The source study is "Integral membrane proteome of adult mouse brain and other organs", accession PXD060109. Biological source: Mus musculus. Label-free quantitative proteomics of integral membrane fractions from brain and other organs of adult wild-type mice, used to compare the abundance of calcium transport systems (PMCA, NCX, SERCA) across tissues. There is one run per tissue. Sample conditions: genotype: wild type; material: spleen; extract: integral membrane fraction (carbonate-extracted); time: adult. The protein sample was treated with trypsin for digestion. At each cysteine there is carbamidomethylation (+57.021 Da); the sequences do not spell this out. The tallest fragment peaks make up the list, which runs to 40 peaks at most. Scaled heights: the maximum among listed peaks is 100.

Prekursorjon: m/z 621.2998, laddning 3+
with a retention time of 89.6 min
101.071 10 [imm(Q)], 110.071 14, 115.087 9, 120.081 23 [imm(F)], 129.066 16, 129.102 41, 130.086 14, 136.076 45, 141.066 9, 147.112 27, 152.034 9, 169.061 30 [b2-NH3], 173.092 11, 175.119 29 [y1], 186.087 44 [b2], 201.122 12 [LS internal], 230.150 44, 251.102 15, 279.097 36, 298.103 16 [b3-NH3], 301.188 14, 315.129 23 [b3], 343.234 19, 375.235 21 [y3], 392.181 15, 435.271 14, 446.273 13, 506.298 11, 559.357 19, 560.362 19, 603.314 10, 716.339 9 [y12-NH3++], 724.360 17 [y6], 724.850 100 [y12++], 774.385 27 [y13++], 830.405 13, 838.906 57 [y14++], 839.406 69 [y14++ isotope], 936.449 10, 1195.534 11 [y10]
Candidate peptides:
1. GQEVPRPQMDFSDLSR, probability 99%
Modified residues: none
Chemical formula: C78H124N24O27S
Theoretical neutral mass: 1860.8788 Da
Precursor mass error: -0.7 ppm
Protein: P2X purinoceptor 7 (P2rx7, Q9Z1M0)
Location: 426-441